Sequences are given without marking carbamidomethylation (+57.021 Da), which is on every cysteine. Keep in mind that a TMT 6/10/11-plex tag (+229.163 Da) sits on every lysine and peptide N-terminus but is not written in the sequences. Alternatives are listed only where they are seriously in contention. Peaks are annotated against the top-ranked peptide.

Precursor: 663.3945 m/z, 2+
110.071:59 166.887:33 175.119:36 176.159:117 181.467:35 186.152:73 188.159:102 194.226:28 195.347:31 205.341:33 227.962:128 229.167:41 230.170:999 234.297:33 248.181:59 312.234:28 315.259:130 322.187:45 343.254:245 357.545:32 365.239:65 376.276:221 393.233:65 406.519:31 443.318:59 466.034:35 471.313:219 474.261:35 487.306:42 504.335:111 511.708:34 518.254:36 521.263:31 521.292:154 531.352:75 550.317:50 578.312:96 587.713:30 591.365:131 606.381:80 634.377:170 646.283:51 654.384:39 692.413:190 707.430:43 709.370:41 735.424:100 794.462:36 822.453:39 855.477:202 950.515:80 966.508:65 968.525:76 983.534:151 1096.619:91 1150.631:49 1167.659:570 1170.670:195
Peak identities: {"y(1)": 376.276, "y(2)": 504.335, "y(3)": 591.365, "y(4)": 692.413, "y(5)": 855.477, "y(6)": 983.534, "b(1)": 343.254, "b(2)": 471.313, "b(3)": 634.377, "b(4)": 735.424, "b(5)": 822.453, "b(6)": 950.515, "y(2)-NH3": 487.306, "y(6)-NH3": 966.508, "a(1)": 315.259, "a(2)": 443.318, "a(3)": 606.381, "a(4)": 707.430, "a(5)": 794.462, "prec-H2O(2+)": 654.384, "tag ion": 230.170}
Candidate peptides:
1. LQYTSQK [near certain, 99%]
Modified residues: only the fixed ones | Molecular formula: C54[13C]8H102N12[15N]2O17 | Error: -0.9 ppm | Cleavages seen: 6 of 6 | Protein: GH11385p (Irc, Q9VEP8) | Protein positions: 509-515 | Organism: Drosophila melanogaster | Order not shown by the fragments: none

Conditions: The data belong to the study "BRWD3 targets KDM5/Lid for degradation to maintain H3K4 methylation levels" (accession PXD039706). Source species: Drosophila melanogaster. Conditions of this sample: material: embryos; time: 18-24 h after egg laying; extract: anti-HA immunoprecipitation; mixed conditions: BRWD3-HA IP and Oregon-R control IP, 3 replicates each. The peptides result from digestion with trypsin. Setup: Orbitrap Fusion, HCD.